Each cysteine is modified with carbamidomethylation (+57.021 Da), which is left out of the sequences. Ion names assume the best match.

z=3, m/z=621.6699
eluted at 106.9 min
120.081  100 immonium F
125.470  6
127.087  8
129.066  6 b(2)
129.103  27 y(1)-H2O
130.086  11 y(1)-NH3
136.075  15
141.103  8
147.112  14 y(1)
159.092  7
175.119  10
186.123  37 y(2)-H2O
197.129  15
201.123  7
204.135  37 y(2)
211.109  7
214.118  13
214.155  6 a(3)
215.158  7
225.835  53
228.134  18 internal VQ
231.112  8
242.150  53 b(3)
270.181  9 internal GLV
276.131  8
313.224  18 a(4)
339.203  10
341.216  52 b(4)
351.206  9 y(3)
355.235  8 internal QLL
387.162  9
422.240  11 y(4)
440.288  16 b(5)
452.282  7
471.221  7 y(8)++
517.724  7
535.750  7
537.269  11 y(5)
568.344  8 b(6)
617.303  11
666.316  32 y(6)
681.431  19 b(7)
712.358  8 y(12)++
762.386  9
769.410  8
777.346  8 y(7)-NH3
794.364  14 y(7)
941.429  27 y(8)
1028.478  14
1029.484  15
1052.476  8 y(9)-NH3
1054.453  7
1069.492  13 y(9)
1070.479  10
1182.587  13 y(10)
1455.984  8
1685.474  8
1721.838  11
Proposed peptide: AGLVVQLLQFQEDAFGK, 0.99
Mods: none | Calculated mass: 1861.9938 Da | Error: -3.2 ppm | Cleavages seen: 15 of 16 | Source protein: SWI/SNF complex subunit SMARCC1 (SMARCC1, Q92922) | Protein positions: 78-94 | Taxon: Homo sapiens | Precursor neutral mass: 1861.988 Da | Order not fixed by the main ion series: A1-G2

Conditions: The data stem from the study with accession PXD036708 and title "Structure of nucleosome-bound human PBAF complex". The sample was sourced from Homo sapiens. The peptides come from proteins digested with trypsin. Fragment spectra were generated by HCD and measured on Q Exactive.